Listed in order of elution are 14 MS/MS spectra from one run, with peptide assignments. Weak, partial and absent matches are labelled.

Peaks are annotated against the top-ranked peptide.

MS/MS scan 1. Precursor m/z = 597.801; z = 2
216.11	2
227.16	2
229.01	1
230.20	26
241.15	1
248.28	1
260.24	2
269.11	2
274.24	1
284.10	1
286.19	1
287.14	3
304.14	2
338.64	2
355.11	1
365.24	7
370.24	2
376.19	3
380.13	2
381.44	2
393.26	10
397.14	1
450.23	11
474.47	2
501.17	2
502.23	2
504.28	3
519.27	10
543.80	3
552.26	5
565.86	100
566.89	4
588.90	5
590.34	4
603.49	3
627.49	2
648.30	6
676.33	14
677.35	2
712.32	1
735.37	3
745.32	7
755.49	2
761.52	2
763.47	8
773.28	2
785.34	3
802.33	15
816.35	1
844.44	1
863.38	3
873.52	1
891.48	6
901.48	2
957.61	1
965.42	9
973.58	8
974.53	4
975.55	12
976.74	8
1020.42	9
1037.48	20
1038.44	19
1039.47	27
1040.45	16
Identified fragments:
| m/z | ion |
|---|---|
| 260.24 | y(4) 2+ |
| 802.33 | y(7) +GPE |
| 393.26 | b(1) +[+229.1629]-Y |
| 450.23 | b(2) +G |
| 676.33 | b(4) +PE |
| 763.47 | b(5) +S |
| 891.48 | b(6) +Q |
| 1020.42 | b(7) +E |
| 287.14 | y(2)-NH3 |
| 785.34 | y(7)-NH3 |
| 365.24 | a(1) |
| 735.37 | a(5) |
| 863.38 | a(6) |
| 519.27 | y(4) or a(3) |
| 588.90 | p-H2O 2+ |
| 677.35 | b(4) iso1 |
Putative peptide: [+229.1629]-YGPESQER [very strong]

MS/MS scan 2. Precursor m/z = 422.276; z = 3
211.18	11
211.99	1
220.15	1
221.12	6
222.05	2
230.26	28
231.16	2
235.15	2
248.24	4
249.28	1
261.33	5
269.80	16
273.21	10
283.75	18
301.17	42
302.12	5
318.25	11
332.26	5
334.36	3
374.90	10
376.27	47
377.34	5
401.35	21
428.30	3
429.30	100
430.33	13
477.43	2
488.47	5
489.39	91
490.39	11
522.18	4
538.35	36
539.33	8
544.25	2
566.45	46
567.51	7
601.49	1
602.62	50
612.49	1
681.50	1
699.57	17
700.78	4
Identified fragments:
| m/z | ion |
|---|---|
| 376.27 | y(1) +K[+229.1629] |
| 489.39 | y(2) +L |
| 602.62 | y(3) +L |
| 699.57 | y(4) +P |
| 301.17 | b(1) +[+229.1629]-A |
| 429.30 | b(2) +Q |
| 566.45 | b(3) +H |
| 283.75 | b(3) 2+ |
| 332.26 | b(4) 2+ +P |
| 273.21 | a(1) |
| 401.35 | a(2) |
| 538.35 | a(3) |
| 377.34 | y(1) iso1 |
| 430.33 | b(2) iso1 |
| 490.39 | y(2) iso1 |
| 567.51 | b(3) iso1 |
Putative peptide: [+229.1629]-AQHPLLK[+229.1629] [very strong]

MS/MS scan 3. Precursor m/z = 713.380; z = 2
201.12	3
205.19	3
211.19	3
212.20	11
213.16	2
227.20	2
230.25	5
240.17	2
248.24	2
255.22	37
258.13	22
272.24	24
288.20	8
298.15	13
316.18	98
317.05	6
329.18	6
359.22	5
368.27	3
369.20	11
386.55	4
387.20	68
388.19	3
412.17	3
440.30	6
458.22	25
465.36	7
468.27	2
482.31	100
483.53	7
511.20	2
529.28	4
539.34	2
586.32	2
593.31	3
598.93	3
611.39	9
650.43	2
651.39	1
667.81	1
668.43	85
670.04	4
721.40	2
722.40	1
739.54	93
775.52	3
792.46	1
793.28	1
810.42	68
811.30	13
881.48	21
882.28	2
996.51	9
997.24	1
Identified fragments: none
Putative peptide: unidentified

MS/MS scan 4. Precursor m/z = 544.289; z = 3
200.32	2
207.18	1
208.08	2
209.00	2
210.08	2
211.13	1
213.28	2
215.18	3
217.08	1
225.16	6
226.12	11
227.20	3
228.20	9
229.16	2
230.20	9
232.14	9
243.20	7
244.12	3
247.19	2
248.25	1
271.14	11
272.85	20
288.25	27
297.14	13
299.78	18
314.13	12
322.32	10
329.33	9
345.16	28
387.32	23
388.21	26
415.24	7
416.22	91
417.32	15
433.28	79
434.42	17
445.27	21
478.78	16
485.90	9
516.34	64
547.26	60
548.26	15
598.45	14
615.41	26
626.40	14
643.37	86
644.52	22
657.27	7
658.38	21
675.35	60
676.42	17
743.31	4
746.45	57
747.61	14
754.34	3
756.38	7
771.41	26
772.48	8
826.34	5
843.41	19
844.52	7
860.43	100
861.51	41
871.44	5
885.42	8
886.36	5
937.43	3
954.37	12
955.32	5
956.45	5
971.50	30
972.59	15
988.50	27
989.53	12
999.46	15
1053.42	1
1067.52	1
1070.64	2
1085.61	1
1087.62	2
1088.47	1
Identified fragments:
| m/z | ion |
|---|---|
| 288.25 | y(2) +LR |
| 387.32 | y(3) +V |
| 547.26 | y(4) +C[+57.0215] |
| 675.35 | y(5) +Q |
| 746.45 | y(6) +A |
| 860.43 | y(7) +N |
| 988.50 | y(8) +Q |
| 1087.62 | y(9) +V |
| 345.16 | b(1) +[+229.1629]-D |
| 416.22 | b(2) +A |
| 643.37 | b(4) +QV |
| 771.41 | b(5) +Q |
| 885.42 | b(6) +N |
| 956.45 | b(7) +A |
| 478.78 | b(7) 2+ |
| 271.14 | y(2)-NH3 |
| 657.27 | y(5)-H2O |
| 843.41 | y(7)-NH3 |
| 971.50 | y(8)-NH3 |
| 626.40 | b(4)-NH3 |
| 754.34 | b(5)-NH3 |
| 388.21 | a(2) |
| 516.34 | a(3) |
| 615.41 | a(4) |
| 417.32 | b(2) iso1 |
| 548.26 | y(4) iso1 |
| 644.52 | b(4) iso1 |
| 676.42 | y(5) iso1 |
| 747.61 | y(6) iso1 |
| 772.48 | b(5) iso1 |
| 844.52 | y(7)-NH3 iso1 |
| 861.51 | y(7) iso1 |
| 886.36 | b(6) iso1 |
| 972.59 | y(8)-NH3 iso1 |
| 989.53 | y(8) iso1 |
| 1088.47 | y(9) iso1 |
Putative peptide: [+229.1629]-DAQVQNAQC[+57.0215]VLR [very strong]

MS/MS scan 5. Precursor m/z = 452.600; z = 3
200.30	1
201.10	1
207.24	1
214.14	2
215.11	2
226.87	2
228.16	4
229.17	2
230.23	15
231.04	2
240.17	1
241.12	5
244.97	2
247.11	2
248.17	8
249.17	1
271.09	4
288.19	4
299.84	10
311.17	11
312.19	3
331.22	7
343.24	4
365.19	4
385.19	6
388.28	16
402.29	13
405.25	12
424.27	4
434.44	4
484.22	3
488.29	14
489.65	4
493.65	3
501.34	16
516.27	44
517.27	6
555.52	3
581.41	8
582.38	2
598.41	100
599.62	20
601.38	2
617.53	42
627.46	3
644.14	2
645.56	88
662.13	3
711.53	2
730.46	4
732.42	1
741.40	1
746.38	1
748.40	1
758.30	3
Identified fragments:
| m/z | ion |
|---|---|
| 288.19 | y(2) +LR |
| 402.29 | y(3) +N |
| 501.34 | y(4) +V |
| 598.41 | y(5) +P |
| 299.84 | y(5) 2+ |
| 711.53 | y(6) +I |
| 331.22 | b(1) +[+229.1629]-T |
| 388.28 | b(2) +G |
| 516.27 | b(3) +Q |
| 645.56 | b(4) +E |
| 581.41 | y(5)-NH3 |
| 488.29 | a(3) |
| 517.27 | b(3) iso1 |
Putative peptide: [+229.1629]-TGQEIPVNLR [very strong]

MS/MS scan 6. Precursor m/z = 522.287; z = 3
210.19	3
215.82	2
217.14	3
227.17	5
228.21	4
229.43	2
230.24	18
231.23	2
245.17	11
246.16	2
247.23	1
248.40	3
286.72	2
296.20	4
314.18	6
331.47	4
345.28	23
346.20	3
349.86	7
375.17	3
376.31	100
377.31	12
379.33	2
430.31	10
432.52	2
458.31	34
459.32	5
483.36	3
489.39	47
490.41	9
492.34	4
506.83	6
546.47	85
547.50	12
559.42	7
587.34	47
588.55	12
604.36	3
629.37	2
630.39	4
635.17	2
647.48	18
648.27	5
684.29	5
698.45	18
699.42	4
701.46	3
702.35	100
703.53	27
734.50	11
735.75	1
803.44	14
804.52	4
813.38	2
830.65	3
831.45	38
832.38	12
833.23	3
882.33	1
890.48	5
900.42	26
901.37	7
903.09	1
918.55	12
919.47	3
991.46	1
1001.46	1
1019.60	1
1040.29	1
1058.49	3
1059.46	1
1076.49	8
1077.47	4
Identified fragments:
| m/z | ion |
|---|---|
| 376.31 | y(1) +K[+229.1629] |
| 489.39 | y(2) +L |
| 245.17 | y(2) 2+ |
| 546.47 | y(3) +G |
| 647.48 | y(4) +T |
| 734.50 | y(5) +S |
| 432.52 | y(6) 2+ +E |
| 345.28 | b(1) +[+229.1629]-D |
| 458.31 | b(2) +I |
| 587.34 | b(3) +E |
| 702.35 | b(4) +D |
| 831.45 | b(5) +E |
| 918.55 | b(6) +S |
| 1019.60 | b(7) +T |
| 1076.49 | b(8) +G |
| 684.29 | b(4)-H2O |
| 900.42 | b(6)-H2O |
| 1058.49 | b(8)-H2O |
| 430.31 | a(2) |
| 559.42 | a(3) |
| 803.44 | a(5) |
| 377.31 | y(1) iso1 |
| 459.32 | b(2) iso1 |
| 490.41 | y(2) iso1 |
| 547.50 | y(3) iso1 |
| 703.53 | b(4) iso1 |
| 832.38 | b(5) iso1 |
| 901.37 | b(6)-H2O iso1 |
| 919.47 | b(6) iso1 |
| 1059.46 | b(8)-H2O iso1 |
| 1077.47 | b(8) iso1 |
Putative peptide: [+229.1629]-DIEDESTGLK[+229.1629] [very strong]

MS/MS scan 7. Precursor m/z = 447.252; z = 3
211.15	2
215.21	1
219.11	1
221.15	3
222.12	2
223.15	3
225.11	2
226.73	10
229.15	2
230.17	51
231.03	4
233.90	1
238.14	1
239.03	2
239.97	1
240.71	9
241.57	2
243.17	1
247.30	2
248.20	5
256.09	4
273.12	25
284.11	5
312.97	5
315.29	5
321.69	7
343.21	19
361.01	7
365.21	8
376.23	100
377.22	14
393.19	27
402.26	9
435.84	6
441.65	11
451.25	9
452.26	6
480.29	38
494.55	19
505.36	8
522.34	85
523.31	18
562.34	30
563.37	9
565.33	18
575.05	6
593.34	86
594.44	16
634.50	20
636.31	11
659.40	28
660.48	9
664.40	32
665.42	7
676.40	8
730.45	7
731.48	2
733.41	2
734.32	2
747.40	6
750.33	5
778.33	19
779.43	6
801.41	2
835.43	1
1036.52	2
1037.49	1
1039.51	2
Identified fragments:
| m/z | ion |
|---|---|
| 376.23 | y(1) +K[+229.1629] |
| 562.34 | y(2) +W |
| 676.40 | y(3) +N |
| 747.40 | y(4) +A |
| 393.19 | b(1) +[+229.1629]-Y |
| 522.34 | b(2) +E |
| 593.34 | b(3) +A |
| 664.40 | b(4) +A |
| 778.33 | b(5) +N |
| 659.40 | y(3)-NH3 |
| 801.41 | y(5)-NH3 |
| 365.21 | a(1) |
| 565.33 | a(3) |
| 377.22 | y(1) iso1 |
| 523.31 | b(2) iso1 |
| 563.37 | y(2) iso1 |
| 594.44 | b(3) iso1 |
| 660.48 | y(3)-NH3 iso1 |
| 665.42 | b(4) iso1 |
| 779.43 | b(5) iso1 |
Putative peptide: [+229.1629]-YEAANWK[+229.1629] [very strong]

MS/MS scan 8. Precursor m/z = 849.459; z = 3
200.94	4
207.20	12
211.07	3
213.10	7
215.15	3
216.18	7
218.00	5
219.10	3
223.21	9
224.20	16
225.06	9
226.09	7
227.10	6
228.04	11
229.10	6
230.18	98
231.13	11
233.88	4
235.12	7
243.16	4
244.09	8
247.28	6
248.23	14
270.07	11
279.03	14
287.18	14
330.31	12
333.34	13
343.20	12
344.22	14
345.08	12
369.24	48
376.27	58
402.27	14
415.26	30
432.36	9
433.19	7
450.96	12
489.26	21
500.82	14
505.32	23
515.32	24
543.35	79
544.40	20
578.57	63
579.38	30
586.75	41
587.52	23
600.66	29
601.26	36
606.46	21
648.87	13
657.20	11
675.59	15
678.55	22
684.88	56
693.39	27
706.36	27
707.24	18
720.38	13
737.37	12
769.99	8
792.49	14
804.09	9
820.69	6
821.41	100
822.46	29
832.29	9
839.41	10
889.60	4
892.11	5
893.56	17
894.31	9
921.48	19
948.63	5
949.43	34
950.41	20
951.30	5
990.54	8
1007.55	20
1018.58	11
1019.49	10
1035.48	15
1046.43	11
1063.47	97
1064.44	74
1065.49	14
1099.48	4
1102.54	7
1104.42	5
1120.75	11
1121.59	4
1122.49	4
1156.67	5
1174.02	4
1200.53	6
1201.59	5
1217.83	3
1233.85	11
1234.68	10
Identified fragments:
| m/z | ion |
|---|---|
| 376.27 | y(1) +K[+229.1629] |
| 505.32 | y(2) +E |
| 606.46 | y(3) +T |
| 693.39 | y(4) +S |
| 792.49 | y(5) +V |
| 893.56 | y(6) +T |
| 1007.55 | y(7) +N |
| 1120.75 | y(8) +L |
| 1233.85 | y(9) +I |
| 287.18 | b(1) +[+229.1629]-G |
| 344.22 | b(2) +G |
| 415.26 | b(3) +A |
| 543.35 | b(4) +Q |
| 706.36 | b(5) +Y |
| 821.41 | b(6) +D |
| 949.43 | b(7) +Q |
| 1063.47 | b(8) +N |
| 1200.53 | b(9) +H |
| 601.26 | b(9) 2+ |
| 990.54 | y(7)-NH3 |
| 1046.43 | b(8)-NH3 |
| 515.32 | a(4) |
| 1035.48 | a(8) |
| 921.48 | a(7) or y(14) 2+ |
| 544.40 | b(4) iso1 |
| 822.46 | b(6) iso1 |
| 950.41 | b(7) iso1 |
| 1064.44 | b(8) iso1 |
| 1201.59 | b(9) iso1 |
| 1234.68 | y(9) iso1 |
Putative peptide: [+229.1629]-GGAQYDQNHIILNTVSTEK[+229.1629] [very strong]

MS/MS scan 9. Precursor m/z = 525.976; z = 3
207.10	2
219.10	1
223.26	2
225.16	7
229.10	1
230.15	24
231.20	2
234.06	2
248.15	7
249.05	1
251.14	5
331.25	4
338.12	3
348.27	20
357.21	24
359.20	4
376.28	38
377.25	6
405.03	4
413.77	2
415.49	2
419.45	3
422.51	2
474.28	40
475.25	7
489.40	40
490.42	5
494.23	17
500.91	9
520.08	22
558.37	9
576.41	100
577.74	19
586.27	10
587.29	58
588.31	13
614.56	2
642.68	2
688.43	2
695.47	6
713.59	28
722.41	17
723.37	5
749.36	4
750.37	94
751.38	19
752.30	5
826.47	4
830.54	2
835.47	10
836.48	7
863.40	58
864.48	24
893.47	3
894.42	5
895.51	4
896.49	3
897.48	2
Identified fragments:
| m/z | ion |
|---|---|
| 376.28 | y(1) +K[+229.1629] |
| 489.40 | y(2) +L |
| 576.41 | y(3) +S |
| 713.59 | y(4) +H |
| 357.21 | y(4) 2+ |
| 826.47 | y(5) +L |
| 413.77 | y(5) 2+ |
| 359.20 | b(1) +[+229.1629]-E |
| 474.28 | b(2) +D |
| 587.29 | b(3) +L |
| 750.37 | b(4) +Y |
| 863.40 | b(5) +L |
| 500.91 | b(6) 2+ +H |
| 558.37 | y(3)-H2O |
| 695.47 | y(4)-H2O |
| 348.27 | y(4)-H2O 2+ |
| 331.25 | a(1) |
| 722.41 | a(4) |
| 520.08 | p-H2O 3+ |
| 377.25 | y(1) iso1 |
| 475.25 | b(2) iso1 |
| 490.42 | y(2) iso1 |
| 588.31 | b(3) iso1 |
| 751.38 | b(4) iso1 |
| 864.48 | b(5) iso1 |
Putative peptide: [+229.1629]-EDLYLHSLK[+229.1629] [very strong]

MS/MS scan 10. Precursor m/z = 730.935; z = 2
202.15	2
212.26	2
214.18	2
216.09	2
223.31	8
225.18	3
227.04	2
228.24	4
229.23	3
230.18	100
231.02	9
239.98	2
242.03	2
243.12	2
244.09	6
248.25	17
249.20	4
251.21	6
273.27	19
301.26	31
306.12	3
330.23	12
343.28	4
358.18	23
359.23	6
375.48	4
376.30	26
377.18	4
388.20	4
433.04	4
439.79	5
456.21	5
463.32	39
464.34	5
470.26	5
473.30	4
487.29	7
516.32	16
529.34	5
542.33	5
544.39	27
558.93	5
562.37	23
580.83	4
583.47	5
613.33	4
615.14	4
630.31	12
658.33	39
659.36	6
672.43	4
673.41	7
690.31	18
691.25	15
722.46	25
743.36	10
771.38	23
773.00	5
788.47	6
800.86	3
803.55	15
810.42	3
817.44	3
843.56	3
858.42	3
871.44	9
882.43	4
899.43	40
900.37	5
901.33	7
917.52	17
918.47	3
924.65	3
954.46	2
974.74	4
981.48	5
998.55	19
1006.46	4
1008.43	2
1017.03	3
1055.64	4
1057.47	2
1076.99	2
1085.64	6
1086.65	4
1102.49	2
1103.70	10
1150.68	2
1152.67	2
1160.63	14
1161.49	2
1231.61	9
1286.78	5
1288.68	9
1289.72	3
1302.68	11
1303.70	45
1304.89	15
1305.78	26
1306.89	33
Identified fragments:
| m/z | ion |
|---|---|
| 376.30 | y(1) +K[+229.1629] |
| 463.32 | y(2) +S |
| 562.37 | y(3) +V |
| 690.31 | y(4) +Q |
| 803.55 | y(5) +L |
| 917.52 | y(6) +N |
| 1103.70 | y(7) +W |
| 1160.63 | y(8) +G |
| 580.83 | y(8) 2+ |
| 301.26 | b(1) +[+229.1629]-A |
| 358.18 | b(2) +G |
| 658.33 | b(4) +WN |
| 771.38 | b(5) +L |
| 899.43 | b(6) +Q |
| 998.55 | b(7) +V |
| 672.43 | y(4)-H2O |
| 673.41 | y(4)-NH3 |
| 882.43 | b(6)-NH3 |
| 981.48 | b(7)-NH3 |
| 273.27 | a(1) |
| 330.23 | a(2) |
| 516.32 | a(3) |
| 630.31 | a(4) |
| 871.44 | a(6) |
| 544.39 | b(3) or y(3)-H2O |
| 377.18 | y(1) iso1 |
| 464.34 | y(2) iso1 |
| 659.36 | b(4) iso1 |
| 900.37 | b(6) iso1 |
| 918.47 | y(6) iso1 |
| 1161.49 | y(8) iso1 |
Putative peptide: [+229.1629]-AGWNLQVSK[+229.1629] [very strong]

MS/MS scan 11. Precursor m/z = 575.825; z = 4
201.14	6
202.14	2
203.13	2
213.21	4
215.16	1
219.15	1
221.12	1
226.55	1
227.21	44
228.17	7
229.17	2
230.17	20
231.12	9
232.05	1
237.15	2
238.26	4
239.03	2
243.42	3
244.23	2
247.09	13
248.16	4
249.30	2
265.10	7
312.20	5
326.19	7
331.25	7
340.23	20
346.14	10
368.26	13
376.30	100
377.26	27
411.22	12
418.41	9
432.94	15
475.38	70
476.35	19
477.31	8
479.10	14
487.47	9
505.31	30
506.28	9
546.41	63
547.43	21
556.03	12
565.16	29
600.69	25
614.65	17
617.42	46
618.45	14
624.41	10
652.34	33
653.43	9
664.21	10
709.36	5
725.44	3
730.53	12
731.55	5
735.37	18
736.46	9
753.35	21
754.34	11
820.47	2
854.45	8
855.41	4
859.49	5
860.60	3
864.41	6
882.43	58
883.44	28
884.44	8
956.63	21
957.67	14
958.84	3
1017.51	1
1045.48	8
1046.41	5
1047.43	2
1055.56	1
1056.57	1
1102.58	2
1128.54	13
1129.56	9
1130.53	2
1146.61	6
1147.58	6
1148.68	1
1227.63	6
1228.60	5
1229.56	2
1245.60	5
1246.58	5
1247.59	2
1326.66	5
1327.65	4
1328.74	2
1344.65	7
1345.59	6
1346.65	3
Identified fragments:
| m/z | ion |
|---|---|
| 376.30 | y(1) +K[+229.1629] |
| 475.38 | y(2) +V |
| 238.26 | y(2) 2+ |
| 546.41 | y(3) +A |
| 617.42 | y(4) +A |
| 730.53 | y(5) +I |
| 859.49 | y(6) +E |
| 956.63 | y(7) +P |
| 479.10 | y(7) 2+ |
| 331.25 | b(1) +[+229.1629]-T |
| 418.41 | b(2) +S |
| 505.31 | b(3) +S |
| 652.34 | b(4) +F |
| 753.35 | b(5) +T |
| 882.43 | b(6) +E |
| 1045.48 | b(7) +Y |
| 1146.61 | b(8) +T |
| 1245.60 | b(9) +V |
| 1344.65 | b(10) +V |
| 735.37 | b(5)-H2O |
| 864.41 | b(6)-H2O |
| 1128.54 | b(8)-H2O |
| 1227.63 | b(9)-H2O |
| 1326.66 | b(10)-H2O |
| 624.41 | a(4) |
| 725.44 | a(5) |
| 854.45 | a(6) |
| 377.26 | y(1) iso1 |
| 476.35 | y(2) iso1 |
| 506.28 | b(3) iso1 |
| 547.43 | y(3) iso1 |
| 618.45 | y(4) iso1 |
| 653.43 | b(4) iso1 |
| 731.55 | y(5) iso1 |
| 736.46 | b(5)-H2O iso1 |
| 754.34 | b(5) iso1 |
| 860.60 | y(6) iso1 |
| 883.44 | b(6) iso1 |
| 957.67 | y(7) iso1 |
| 1046.41 | b(7) iso1 |
| 1129.56 | b(8)-H2O iso1 |
| 1228.60 | b(9)-H2O iso1 |
| 1246.58 | b(9) iso1 |
| 1327.65 | b(10)-H2O iso1 |
| 1345.59 | b(10) iso1 |
Putative peptide: [+229.1629]-TSSFTEYTVVPEIAAVK[+229.1629] [very strong]

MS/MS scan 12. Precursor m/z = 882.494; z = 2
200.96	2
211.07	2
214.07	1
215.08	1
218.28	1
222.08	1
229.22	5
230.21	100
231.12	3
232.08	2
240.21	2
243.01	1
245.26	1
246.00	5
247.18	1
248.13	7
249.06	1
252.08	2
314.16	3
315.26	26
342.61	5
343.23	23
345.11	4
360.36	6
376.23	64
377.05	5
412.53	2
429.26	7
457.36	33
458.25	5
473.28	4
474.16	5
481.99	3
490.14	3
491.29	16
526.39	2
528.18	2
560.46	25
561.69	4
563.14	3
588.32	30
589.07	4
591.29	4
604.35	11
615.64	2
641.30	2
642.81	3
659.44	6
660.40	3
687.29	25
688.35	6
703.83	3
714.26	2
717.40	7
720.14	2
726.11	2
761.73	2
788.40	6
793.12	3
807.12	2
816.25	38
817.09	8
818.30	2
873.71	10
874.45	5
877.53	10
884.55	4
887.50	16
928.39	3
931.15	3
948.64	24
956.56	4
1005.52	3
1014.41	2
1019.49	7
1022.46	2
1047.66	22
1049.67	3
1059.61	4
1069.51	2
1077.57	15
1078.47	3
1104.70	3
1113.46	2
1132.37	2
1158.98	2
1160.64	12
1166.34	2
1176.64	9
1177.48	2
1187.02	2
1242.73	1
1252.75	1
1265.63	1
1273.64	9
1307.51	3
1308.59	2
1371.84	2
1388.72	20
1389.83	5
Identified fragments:
| m/z | ion |
|---|---|
| 376.23 | y(1) +K[+229.1629] |
| 491.29 | y(2) +D |
| 604.35 | y(3) +L |
| 717.40 | y(4) +L |
| 877.53 | y(5) +C[+57.0215] |
| 948.64 | y(6) +A |
| 1077.57 | y(7) +E |
| 1176.64 | y(8) +V |
| 343.23 | b(1) +[+229.1629]-L |
| 457.36 | b(2) +N |
| 588.32 | b(3) +M |
| 687.29 | b(4) +V |
| 816.25 | b(5) +E |
| 887.50 | b(6) +A |
| 1047.66 | b(7) +C[+57.0215] |
| 1160.64 | b(8) +L |
| 1273.64 | b(9) +L |
| 1388.72 | b(10) +D |
| 473.28 | y(2)-H2O |
| 1059.61 | y(7)-H2O |
| 315.26 | a(1) |
| 429.26 | a(2) |
| 560.46 | a(3) |
| 659.44 | a(4) |
| 788.40 | a(5) |
| 1019.49 | a(7) |
| 873.71 | p-H2O 2+ |
| 377.05 | y(1) iso1 |
| 458.25 | b(2) iso1 |
| 688.35 | b(4) iso1 |
| 817.09 | b(5) iso1 |
| 1078.47 | y(7) iso1 |
| 1177.48 | y(8) iso1 |
| 1389.83 | b(10) iso1 |
Putative peptide: [+229.1629]-LNMVEAC[+57.0215]LLDK[+229.1629] [very strong]

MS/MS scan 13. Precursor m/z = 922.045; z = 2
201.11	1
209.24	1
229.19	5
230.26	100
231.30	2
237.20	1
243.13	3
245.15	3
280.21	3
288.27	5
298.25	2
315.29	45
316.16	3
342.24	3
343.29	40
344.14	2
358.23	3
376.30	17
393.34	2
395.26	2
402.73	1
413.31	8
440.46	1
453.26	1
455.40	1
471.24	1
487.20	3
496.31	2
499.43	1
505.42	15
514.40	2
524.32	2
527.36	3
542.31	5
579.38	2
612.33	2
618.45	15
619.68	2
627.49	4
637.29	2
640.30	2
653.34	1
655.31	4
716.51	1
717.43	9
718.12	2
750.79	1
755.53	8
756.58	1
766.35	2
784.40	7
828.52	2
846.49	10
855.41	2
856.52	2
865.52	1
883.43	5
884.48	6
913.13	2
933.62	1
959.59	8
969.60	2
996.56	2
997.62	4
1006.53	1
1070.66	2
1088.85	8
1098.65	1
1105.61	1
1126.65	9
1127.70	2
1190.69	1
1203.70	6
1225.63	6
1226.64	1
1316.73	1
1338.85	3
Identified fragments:
| m/z | ion |
|---|---|
| 376.30 | y(1) +K[+229.1629] |
| 505.42 | y(2) +E |
| 618.45 | y(3) +I |
| 717.43 | y(4) +V |
| 846.49 | y(5) +E |
| 959.59 | y(6) +L |
| 1088.85 | y(7) +E |
| 1203.70 | y(8) +D |
| 343.29 | b(1) +[+229.1629]-I |
| 527.36 | b(3) +PS |
| 755.53 | b(5) +LD |
| 884.48 | b(6) +E |
| 997.62 | b(7) +L |
| 1126.65 | b(8) +E |
| 1225.63 | b(9) +V |
| 1338.85 | b(10) +I |
| 358.23 | y(1)-H2O |
| 828.52 | y(5)-H2O |
| 1070.66 | y(7)-H2O |
| 315.29 | a(1) |
| 856.52 | a(6) |
| 756.58 | b(5) iso1 |
| 1127.70 | b(8) iso1 |
| 1226.64 | b(9) iso1 |
Putative peptide: [+229.1629]-IPSLDELEVIEK[+229.1629] [very strong]

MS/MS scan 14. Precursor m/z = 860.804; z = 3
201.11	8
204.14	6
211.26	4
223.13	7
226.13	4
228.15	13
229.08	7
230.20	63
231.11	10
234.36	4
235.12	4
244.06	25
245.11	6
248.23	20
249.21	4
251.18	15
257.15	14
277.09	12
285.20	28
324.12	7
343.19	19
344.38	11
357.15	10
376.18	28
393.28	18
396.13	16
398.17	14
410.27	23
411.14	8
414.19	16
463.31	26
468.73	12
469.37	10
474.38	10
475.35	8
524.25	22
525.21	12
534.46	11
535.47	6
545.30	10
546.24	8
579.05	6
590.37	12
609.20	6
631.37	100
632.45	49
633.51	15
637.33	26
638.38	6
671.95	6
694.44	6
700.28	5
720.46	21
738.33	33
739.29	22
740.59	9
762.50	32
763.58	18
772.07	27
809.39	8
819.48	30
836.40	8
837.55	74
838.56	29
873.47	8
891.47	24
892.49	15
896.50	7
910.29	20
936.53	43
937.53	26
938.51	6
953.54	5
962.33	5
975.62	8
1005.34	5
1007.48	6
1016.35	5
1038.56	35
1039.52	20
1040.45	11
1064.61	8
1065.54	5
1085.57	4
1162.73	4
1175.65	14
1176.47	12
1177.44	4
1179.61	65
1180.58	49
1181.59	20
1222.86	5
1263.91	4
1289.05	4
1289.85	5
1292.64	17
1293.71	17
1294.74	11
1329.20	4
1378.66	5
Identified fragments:
| m/z | ion |
|---|---|
| 376.18 | y(1) +K[+229.1629] |
| 463.31 | y(2) +S |
| 534.46 | y(3) +A |
| 631.37 | y(4) +P |
| 762.50 | y(5) +M |
| 891.47 | y(6) +E |
| 1038.56 | y(7) +F |
| 1175.65 | y(8) +H |
| 393.28 | b(1) +[+229.1629]-Y |
| 524.25 | b(2) +M |
| 637.33 | b(3) +L |
| 738.33 | b(4) +T |
| 837.55 | b(5) +V |
| 936.53 | b(6) +V |
| 1064.61 | b(7) +Q |
| 1179.61 | b(8) +D |
| 1292.64 | b(9) +I |
| 772.07 | b(11) 2+ +LH |
| 910.29 | b(13) 2+ +FE |
| 975.62 | b(14) 2+ +M |
| 873.47 | y(6)-H2O |
| 1085.57 | y(17)-H2O 2+ |
| 720.46 | b(4)-H2O |
| 819.48 | b(5)-H2O |
| 694.44 | b(10)-H2O 2+ |
| 836.40 | b(12)-H2O 2+ |
| 632.45 | y(4) iso1 |
| 638.38 | b(3) iso1 |
| 763.58 | y(5) iso1 |
| 838.56 | b(5) iso1 |
| 892.49 | y(6) iso1 |
| 937.53 | b(6) iso1 |
| 1039.52 | y(7) iso1 |
| 1065.54 | b(7) iso1 |
| 1176.47 | y(8) iso1 |
| 1180.58 | b(8) iso1 |
| 1293.71 | b(9) iso1 |
Putative peptide: [+229.1629]-YMLTVVQDILHFEMPASK[+229.1629] [very strong]

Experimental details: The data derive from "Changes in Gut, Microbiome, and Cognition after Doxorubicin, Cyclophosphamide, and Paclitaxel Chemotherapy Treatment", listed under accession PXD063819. Species: Mus musculus. Digestion enzyme: trypsin. Instrument for these spectra: Orbitrap Eclipse. Expect fragment mass errors of up to 0.5 m/z.